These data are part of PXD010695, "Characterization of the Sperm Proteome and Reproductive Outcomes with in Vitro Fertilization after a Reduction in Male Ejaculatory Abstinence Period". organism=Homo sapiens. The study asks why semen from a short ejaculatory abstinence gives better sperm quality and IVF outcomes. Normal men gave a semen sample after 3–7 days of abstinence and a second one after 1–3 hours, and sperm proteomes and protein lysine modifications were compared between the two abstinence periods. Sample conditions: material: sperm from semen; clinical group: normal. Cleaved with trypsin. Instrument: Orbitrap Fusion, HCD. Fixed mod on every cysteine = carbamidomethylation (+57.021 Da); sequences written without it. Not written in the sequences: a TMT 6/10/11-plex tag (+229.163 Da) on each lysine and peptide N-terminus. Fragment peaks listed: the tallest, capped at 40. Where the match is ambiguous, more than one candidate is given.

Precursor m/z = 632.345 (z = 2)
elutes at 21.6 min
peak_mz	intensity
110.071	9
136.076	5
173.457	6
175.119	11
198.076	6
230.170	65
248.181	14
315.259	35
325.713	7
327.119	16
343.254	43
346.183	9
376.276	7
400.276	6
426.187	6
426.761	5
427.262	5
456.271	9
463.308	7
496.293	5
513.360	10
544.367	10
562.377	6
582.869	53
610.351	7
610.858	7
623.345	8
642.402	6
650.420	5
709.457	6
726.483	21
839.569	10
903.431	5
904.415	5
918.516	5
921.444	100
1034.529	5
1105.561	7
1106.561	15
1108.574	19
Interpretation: IPTTFENGR (prob. 0.98)
Cleavages seen: 4 of 8
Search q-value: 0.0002
Source protein: Apolipoprotein D (APOD, P05090)
Residues: 52-60
Protein's organism: Homo sapiens
Measured neutral mass: 1262.675 Da
Order taken from the database: P2-T4, F5-E6, N7-G8
Fragment ions: y1 175.119, y3 346.183, y8 921.444, b1 343.254, b4 642.402, b6 918.516, y8-H2O 903.431, y8-NH3 904.415, a1 315.259, a3 513.360, parent-H2O^2 623.345, whole tag 230.170